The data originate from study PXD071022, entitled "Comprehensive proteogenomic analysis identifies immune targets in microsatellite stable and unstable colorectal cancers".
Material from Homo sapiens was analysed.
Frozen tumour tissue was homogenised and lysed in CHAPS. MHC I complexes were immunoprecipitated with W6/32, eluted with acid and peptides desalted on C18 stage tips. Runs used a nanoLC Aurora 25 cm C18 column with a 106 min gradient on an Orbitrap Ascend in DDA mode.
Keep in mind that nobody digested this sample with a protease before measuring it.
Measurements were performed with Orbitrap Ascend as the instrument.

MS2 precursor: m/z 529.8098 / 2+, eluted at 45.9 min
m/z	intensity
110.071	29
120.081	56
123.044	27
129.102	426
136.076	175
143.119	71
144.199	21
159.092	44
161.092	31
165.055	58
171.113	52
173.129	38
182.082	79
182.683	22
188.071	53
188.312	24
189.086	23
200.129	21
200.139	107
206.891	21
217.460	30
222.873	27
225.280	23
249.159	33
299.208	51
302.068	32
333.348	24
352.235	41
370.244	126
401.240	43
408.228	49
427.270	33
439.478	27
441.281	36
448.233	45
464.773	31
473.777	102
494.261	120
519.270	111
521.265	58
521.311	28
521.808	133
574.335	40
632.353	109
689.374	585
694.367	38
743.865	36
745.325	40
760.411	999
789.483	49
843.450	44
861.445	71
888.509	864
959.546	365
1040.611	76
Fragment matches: y3 (448.233) | y4 (519.270) | y5 (632.353) | y6 (689.374) | y7 (760.411) | y8 (888.509) | y9 (959.546) | b2 (171.113) | b3 (299.208) | b4 (370.244) | b5 (427.270) | b4-H2O (352.235) | a2 (143.119) | internal-AK (200.139) | imm. W (159.092)
Peptide: VAKAGLASRW (firm)
Elemental formula: C48H79N15O12 | Calculated mass: 1057.6033 Da | Error: +1.7 ppm | Matched intensity: 61% | Cleavages seen: 7 of 9 | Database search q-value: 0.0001 | Protein: Amyloid beta A4 precursor protein-binding family B member 1-interacting protein (APBB1IP, Q7Z5R6) | Protein positions: 431-440 | Observed mass: 1057.605 Da